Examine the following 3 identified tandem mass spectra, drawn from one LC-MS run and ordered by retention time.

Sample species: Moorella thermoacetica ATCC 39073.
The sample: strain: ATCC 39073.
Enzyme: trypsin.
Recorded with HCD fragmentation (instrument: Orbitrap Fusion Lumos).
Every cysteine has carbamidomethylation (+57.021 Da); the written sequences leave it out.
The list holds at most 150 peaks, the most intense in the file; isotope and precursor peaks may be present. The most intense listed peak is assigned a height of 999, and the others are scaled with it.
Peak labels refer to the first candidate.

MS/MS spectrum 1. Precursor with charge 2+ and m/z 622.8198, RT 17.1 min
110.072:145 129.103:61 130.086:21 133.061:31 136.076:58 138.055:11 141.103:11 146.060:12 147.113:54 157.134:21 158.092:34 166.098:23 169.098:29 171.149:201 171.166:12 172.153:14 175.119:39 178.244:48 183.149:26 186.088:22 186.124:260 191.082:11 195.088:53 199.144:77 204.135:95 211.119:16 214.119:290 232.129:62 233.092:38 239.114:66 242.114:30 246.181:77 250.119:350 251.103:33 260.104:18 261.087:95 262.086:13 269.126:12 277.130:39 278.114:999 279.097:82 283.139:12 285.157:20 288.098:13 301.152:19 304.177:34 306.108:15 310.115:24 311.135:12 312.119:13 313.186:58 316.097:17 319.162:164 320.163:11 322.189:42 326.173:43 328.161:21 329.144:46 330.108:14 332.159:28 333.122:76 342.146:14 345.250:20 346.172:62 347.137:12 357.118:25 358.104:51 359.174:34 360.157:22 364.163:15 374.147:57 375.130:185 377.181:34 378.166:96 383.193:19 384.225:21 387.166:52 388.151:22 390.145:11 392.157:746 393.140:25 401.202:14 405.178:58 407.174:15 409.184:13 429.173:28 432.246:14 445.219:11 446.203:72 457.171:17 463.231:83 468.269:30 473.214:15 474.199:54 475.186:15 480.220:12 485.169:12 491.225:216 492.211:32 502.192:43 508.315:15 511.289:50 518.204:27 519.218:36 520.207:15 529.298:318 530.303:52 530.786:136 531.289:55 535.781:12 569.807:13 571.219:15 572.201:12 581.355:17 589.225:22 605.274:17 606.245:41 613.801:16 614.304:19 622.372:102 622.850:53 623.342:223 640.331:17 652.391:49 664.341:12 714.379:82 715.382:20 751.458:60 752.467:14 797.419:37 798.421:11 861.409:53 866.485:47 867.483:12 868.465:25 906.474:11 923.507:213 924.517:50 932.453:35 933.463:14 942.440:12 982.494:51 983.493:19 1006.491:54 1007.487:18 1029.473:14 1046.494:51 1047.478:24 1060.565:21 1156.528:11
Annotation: y5 529.298, y2-H2O 186.124, a2 171.149, y3 319.162, y2 204.135, y7 714.379, b2 199.144, y1-H2O 129.103, b3 313.186, y1 147.113, y8 861.409, y5+i 530.303, y10 1046.494, y10-CH4SO 982.494, y5-H2O 511.289, y8-CH4SO 797.419, y9 932.453, y1-NH3 130.086, b4 384.225, y7+i 715.382, y3-H2O 301.152, y10-CH4SO+i 983.493, prec-NH3^2 614.304, y6-NH3 640.331, y9+i 933.463, y4 432.246, a2+i 172.153, y10-NH3 1029.473, y3+i 320.163, y8-CH4SO+i 798.421
Proposed peptide: VVNAM[Oxidation]GQPIDGK (0.99)

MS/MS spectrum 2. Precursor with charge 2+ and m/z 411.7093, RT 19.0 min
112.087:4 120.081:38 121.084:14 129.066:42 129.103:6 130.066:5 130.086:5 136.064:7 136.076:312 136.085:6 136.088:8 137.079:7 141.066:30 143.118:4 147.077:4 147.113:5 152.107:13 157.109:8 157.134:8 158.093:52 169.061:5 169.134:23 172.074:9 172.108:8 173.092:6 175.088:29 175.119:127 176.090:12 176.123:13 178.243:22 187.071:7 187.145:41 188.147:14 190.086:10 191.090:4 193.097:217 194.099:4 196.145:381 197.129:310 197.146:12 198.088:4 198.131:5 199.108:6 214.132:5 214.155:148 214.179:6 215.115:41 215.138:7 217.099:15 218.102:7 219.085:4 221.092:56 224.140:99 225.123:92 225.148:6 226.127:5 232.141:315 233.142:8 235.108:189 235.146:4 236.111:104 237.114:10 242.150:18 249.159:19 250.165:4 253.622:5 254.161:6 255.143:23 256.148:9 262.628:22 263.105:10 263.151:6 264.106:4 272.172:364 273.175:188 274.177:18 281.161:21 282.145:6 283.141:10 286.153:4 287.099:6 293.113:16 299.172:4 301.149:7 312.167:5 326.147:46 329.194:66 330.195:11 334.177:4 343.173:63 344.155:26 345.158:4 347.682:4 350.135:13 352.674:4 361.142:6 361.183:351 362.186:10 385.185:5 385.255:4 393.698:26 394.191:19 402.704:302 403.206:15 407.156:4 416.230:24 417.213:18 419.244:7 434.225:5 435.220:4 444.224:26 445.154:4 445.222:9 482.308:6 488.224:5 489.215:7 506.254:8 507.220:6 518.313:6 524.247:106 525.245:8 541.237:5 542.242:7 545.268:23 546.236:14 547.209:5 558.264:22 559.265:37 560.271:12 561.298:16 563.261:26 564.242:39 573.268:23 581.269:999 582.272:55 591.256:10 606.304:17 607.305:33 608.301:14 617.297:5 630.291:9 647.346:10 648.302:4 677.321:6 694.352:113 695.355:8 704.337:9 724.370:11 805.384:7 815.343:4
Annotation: y5 581.269, y3 361.183, y2 232.141, imm Y 136.076, prec-H2O^2 402.704, internal GY-CO 193.097, a2 214.155, y1 175.119, y6 694.352, y4 524.247, b2-H2O 224.140, b2-NH3 225.123, y3-H2O 343.173, internal GY 221.092, y5+i 582.272, y1-NH3 158.093, y2-NH3 215.115, y5-NH3 564.242, y5-H2O 563.261, y3-NH3 344.155, b4-H2O 444.224, b5-H2O 573.268, y4^2 262.628, b3-H2O 281.161, b2 242.150, internal YE 293.113, prec-H2O^2+i 403.206, internal GYE 350.135, y1+i 176.123, y3+i 362.186, b6-H2O 630.291, y1-H2O 157.109, y2+i 233.142, y6+i 695.355, y4+i 525.245, imm Y+i 137.079, internal EG 187.071, y4-NH3 507.220, y6-NH3 677.321, b3-NH3 282.145, internal EG-H2O 169.061, b2-NH3+i 226.127, y4-H2O^2 253.622, b3 299.172, b6 648.302, y3-NH3+i 345.158, internal LGY 334.177, internal GY-CO+i 194.099, y6^2 347.682, imm R-NH3 112.087, internal GYEG 407.156
Proposed peptide: QLGYEGR (0.99)

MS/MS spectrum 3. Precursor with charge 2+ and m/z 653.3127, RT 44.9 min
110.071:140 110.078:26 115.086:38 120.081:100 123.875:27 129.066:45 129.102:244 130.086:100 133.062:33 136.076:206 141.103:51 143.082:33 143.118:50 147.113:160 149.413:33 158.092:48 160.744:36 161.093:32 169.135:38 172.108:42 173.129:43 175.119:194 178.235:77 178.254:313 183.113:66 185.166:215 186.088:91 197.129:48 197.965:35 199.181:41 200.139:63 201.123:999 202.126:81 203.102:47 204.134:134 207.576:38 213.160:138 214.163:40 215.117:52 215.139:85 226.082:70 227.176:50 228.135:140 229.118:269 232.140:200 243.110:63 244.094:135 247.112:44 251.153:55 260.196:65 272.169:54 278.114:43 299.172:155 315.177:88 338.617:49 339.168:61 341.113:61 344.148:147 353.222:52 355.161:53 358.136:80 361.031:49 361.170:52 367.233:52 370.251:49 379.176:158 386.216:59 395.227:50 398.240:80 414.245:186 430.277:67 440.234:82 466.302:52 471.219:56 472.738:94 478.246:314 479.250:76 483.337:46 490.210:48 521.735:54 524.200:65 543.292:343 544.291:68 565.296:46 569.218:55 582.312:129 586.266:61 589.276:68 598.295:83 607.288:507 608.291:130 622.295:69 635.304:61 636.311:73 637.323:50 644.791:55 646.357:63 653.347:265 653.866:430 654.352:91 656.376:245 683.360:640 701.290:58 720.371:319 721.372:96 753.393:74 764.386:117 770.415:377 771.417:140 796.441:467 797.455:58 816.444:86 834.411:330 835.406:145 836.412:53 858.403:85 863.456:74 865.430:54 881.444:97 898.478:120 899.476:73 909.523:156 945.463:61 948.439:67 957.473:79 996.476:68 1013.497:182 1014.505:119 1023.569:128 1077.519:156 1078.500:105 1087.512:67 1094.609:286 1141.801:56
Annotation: a2 201.123, y5 607.288, y7-CH4SO 770.415, y5-CH4SO 543.292, y7 834.411, y6 720.371, y4 478.246, b2 229.118, y6-CH4SO 656.376, y2 232.140, y1 175.119, y4-CH4SO 414.245, y9-CH4SO 1013.497, y3 379.176, b3 344.148, y7-CH4SO+i 771.417, y5+i 608.291, y8-CH4SO 898.478, y9-CH4SO+i 1014.505, y6+i 721.372, y8-H2O^2 472.738, y3-CH4SO 315.177, a2+i 202.126, internal DQN 358.136, y4+i 479.250, y8-CH4SO+i 899.476, y5-H2O 589.276, y5-CH4SO+i 544.291, internal LDQN 471.219, prec-NH3^2 644.791, b5-NH3 569.218, y2-NH3 215.117, y1-NH3 158.092
Proposed peptide: DLDQNLEVM[Oxidation]GR (0.99)